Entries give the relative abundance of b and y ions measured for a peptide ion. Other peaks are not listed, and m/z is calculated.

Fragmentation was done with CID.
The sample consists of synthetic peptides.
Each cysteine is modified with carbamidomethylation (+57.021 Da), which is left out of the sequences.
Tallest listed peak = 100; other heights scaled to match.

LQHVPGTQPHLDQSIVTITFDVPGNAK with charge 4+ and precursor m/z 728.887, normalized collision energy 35
Mz 486.267 Int 100 y5
Mz 776.738 Int 89 b21+++
Mz 700.362 Int 85 y7
Mz 875.965 Int 77 b16++
Mz 847.431 Int 76 y8
Mz 948.479 Int 66 y9
Mz 983.031 Int 46 b18++
Mz 926.489 Int 44 b17++
Mz 826.431 Int 40 b15++
Mz 585.336 Int 25 y6
Mz 1033.555 Int 17 b19++
Mz 584.313 Int 15 b16+++
Mz 474.743 Int 8 y9++
Mz 478.277 Int 8 b4
Mz 581.809 Int 6 y11++
Mz 761.066 Int 6 y21+++
Mz 551.290 Int 5 b15+++
Mz 861.458 Int 4 b8
Mz 1162.610 Int 4 y11
Mz 1061.563 Int 4 y10
Mz 424.219 Int 4 y8++
Mz 662.344 Int 4 b12++
Mz 1026.542 Int 3 y19++
Mz 631.343 Int 3 y12++
Mz 842.111 Int 3 b23+++
Mz 379.209 Int 3 b3
Mz 845.446 Int 3 y24+++
Mz 795.430 Int 3 y15++
Mz 548.288 Int 2 b10++
Mz 684.697 Int 2 y19+++
Mz 389.214 Int 2 y4
Mz 733.399 Int 2 b7
Mz 909.486 Int 1 y17++
Mz 513.595 Int 1 b14+++
Mz 484.585 Int 1 b13+++
Mz 332.193 Int 1 y3
Mz 575.330 Int 1 b5
Mz 293.171 Int 1 y6++
Mz 288.169 Int 1 b5++
Mz 978.015 Int 1 y18++
Mz 652.346 Int 1 y18+++
Mz 242.150 Int 1 b2
Mz 687.885 Int 1 y13++
Mz 958.510 Int 1 b9
Mz 1261.679 Int 1 y12
Mz 933.819 Int 1 y26+++
Mz 243.637 Int 1 y5++
Mz 1262.663 Int 1 b23++
Mz 1107.089 Int 1 b20++
Mz 1090.571 Int 1 y20++
Mz 441.898 Int 1 b12+++
Mz 1851.971 Int 1 b17
Mz 632.352 Int 1 b6
Mz 431.233 Int 1 b8++
Mz 1218.132 Int 1 y23++

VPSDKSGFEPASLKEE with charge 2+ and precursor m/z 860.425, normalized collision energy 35
Mz 810.891 Int 100 y15++
Mz 786.899 Int 87 b15++
Mz 773.404 Int 79 y7
Mz 947.447 Int 60 b9
Mz 762.365 Int 35 y14++
Mz 1315.653 Int 34 b13
Mz 1193.568 Int 33 y11
Mz 1321.663 Int 32 y12
Mz 718.849 Int 32 y13++
Mz 661.335 Int 29 y12++
Mz 722.378 Int 27 b14++
Mz 1443.748 Int 25 b14
Mz 399.187 Int 22 b4
Mz 1115.537 Int 14 b11
Mz 818.404 Int 14 b8
Mz 1106.536 Int 14 y10
Mz 405.198 Int 14 y3
Mz 605.314 Int 12 y5
Mz 1202.569 Int 12 b12
Mz 1523.722 Int 12 y14
Mz 527.282 Int 12 b5
Mz 518.282 Int 11 y4
Mz 902.447 Int 10 y8
Mz 614.314 Int 9 b6
Mz 1049.515 Int 8 y9
Mz 658.330 Int 8 b13++
Mz 1436.690 Int 7 y13
Mz 525.261 Int 6 y9++
Mz 601.788 Int 5 b12++
Mz 671.336 Int 5 b7
Mz 597.288 Int 5 y11++
Mz 676.351 Int 4 y6
Mz 1572.790 Int 4 b15
Mz 1044.500 Int 3 b10
Mz 277.103 Int 3 y2
Mz 284.160 Int 2 b3
Mz 522.753 Int 2 b10++
Mz 558.272 Int 1 b11++
Mz 474.227 Int 1 b9++
Mz 1620.775 Int 1 y15

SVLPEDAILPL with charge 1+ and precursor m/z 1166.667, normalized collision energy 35
Mz 938.519 Int 100 b9
Mz 825.435 Int 44 b8
Mz 526.287 Int 12 b5
Mz 526.360 Int 12 y5
Mz 867.482 Int 10 y8
Mz 712.351 Int 9 b7
Mz 342.239 Int 6 y3
Mz 980.566 Int 3 y9
Mz 1035.572 Int 2 b10
Mz 455.323 Int 2 y4
Mz 641.314 Int 2 b6
Mz 641.387 Int 2 y6
Mz 397.245 Int 1 b4

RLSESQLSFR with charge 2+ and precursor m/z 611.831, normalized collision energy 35
Mz 737.394 Int 100 y6
Mz 1066.553 Int 74 y9
Mz 486.267 Int 66 b4
Mz 814.442 Int 62 b7
Mz 1048.542 Int 61 b9
Mz 901.474 Int 50 b8
Mz 953.469 Int 47 y8
Mz 701.358 Int 43 b6
Mz 866.437 Int 19 y7
Mz 573.299 Int 18 b5
Mz 409.219 Int 13 y3
Mz 522.303 Int 13 y4
Mz 322.187 Int 10 y2
Mz 650.362 Int 8 y5
Mz 175.119 Int 8 y1
Mz 357.224 Int 8 b3
Mz 270.192 Int 6 b2
Mz 433.722 Int 5 y7++
Mz 451.241 Int 5 b8++
Mz 287.153 Int 3 b5++
Mz 407.725 Int 2 b7++
Mz 524.775 Int 1 b9++
Mz 351.182 Int 1 b6++
Mz 369.201 Int 1 y6++

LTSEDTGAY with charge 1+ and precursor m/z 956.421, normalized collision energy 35
Mz 775.347 Int 100 b8
Mz 704.310 Int 20 b7
Mz 647.288 Int 19 b6
Mz 546.241 Int 15 b5
Mz 742.289 Int 14 y7
Mz 526.214 Int 7 y5
Mz 411.187 Int 4 y4
Mz 655.257 Int 4 y6
Mz 431.214 Int 3 b4
Mz 843.337 Int 1 y8
Mz 310.140 Int 1 y3
Mz 302.171 Int 1 b3